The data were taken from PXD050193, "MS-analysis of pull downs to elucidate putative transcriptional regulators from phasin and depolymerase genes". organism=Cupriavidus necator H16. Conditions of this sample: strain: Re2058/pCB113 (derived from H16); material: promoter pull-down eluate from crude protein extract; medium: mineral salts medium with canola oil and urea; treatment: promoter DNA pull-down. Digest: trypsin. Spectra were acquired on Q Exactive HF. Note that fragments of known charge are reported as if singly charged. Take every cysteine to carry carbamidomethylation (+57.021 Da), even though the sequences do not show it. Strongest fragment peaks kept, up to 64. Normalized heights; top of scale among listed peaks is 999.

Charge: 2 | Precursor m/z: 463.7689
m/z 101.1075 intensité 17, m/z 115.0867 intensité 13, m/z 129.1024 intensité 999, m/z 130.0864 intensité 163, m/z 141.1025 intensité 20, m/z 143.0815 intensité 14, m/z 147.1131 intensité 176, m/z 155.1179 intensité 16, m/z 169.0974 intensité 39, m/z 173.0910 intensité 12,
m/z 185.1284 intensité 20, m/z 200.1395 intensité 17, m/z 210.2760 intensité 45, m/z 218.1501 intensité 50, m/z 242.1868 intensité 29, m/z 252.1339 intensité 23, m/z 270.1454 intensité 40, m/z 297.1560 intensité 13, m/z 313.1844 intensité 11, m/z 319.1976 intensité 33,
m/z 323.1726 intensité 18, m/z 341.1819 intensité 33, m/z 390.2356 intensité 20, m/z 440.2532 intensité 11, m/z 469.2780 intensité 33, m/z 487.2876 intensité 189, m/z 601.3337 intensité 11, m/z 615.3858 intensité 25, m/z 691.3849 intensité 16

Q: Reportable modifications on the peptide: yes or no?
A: Yes, the peptide carries cyclisation to pyroglutamate on the N-terminus.

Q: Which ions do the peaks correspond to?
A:
- immonium K, 101.1075
- y1-H2O, 129.1024
- y1-NH3, 130.0864
- y1, 147.1131
- y2-H2O, 200.1395
- y2, 218.1501
- PAT-H2O internal, 252.1339
- PAT internal, 270.1454
- y3, 319.1976
- PATA internal, 341.1819
- y4, 390.2356
- b4, 440.2532
- y5-H2O, 469.2780
- y5, 487.2876
- y6, 615.3858
- b7-H2O, 691.3849

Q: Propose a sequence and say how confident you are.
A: [Gln->pyro-Glu]-QSLKPATAK 0.99

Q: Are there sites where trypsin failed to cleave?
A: None present.